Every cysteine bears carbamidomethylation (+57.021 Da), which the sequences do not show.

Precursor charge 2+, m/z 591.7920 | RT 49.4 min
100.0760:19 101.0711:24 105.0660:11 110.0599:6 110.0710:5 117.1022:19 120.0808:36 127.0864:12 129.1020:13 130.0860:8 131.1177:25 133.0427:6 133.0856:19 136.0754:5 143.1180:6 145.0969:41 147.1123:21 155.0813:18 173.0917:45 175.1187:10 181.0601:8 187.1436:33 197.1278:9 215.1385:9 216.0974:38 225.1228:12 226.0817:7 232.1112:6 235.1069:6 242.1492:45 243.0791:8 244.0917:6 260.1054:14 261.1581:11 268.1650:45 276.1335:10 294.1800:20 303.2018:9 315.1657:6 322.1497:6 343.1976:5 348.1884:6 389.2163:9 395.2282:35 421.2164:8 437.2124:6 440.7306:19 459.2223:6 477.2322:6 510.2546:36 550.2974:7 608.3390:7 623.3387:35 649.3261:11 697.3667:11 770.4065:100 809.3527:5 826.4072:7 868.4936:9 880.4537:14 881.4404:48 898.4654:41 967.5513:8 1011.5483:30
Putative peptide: ENLEFLFDR - fairly confident
Mods: none | Chemical formula: C54H79N13O17 | Theoretical neutral mass: 1181.5717 Da | Intensity explained: 11% | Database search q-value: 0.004
Explained peaks: 216.10: a2 | 120.08: imm. F | 697.37: y5 | 175.12: y1 | 826.41: y6 | 550.30: y4 | 226.08: b2-H2O | 244.09: b2 | 437.21: y3
Looks chimeric with: ATLQFLDTFK, charge 2, m/z 592.32; its peaks: 147.11: y1 | 173.09: b2 | 294.18: y2 | 395.23: y3 | 510.25: y4 | 623.34: y5 | 770.41: y6 | 898.47: y7 | 1011.55: y8

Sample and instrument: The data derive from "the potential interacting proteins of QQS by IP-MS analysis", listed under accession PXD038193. The biological material was derived from Arabidopsis thaliana. Experimental condition: material: anthers; time: flower stage 12-15; genotype: QQS overexpression (35S:QQS-GFP); extract: anti-GFP immunoprecipitation. Peptides were produced with trypsin as the protease. MS instrument: LTQ | fragmentation: HCD.